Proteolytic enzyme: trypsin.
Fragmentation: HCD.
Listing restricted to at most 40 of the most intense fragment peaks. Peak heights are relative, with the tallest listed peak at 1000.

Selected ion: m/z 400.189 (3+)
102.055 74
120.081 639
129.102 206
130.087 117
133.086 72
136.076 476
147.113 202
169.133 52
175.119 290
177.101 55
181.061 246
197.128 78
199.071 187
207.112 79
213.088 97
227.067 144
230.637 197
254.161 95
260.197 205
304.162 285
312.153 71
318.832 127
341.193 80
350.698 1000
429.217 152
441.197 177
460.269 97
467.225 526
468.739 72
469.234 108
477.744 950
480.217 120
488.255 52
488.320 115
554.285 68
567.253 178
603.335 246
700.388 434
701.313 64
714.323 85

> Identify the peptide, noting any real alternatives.
1. EDPRSFYER (99%)

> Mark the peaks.
- 102.06: a1
- 120.08: Imm-F
- 136.08: Imm-Y
- 175.12: y1
- 213.09: int. DP
- 227.07: b2-18
- 254.16: int. PR
- 304.16: y2
- 318.83: y7^3
- 341.19: int. PRS
- 429.22: y6^2
- 467.23: y3
- 468.74: y7-18^2
- 469.23: y7-17^2
- 477.74: y7^2
- 480.22: b4-18
- 567.25: b5-18
- 714.32: b6-18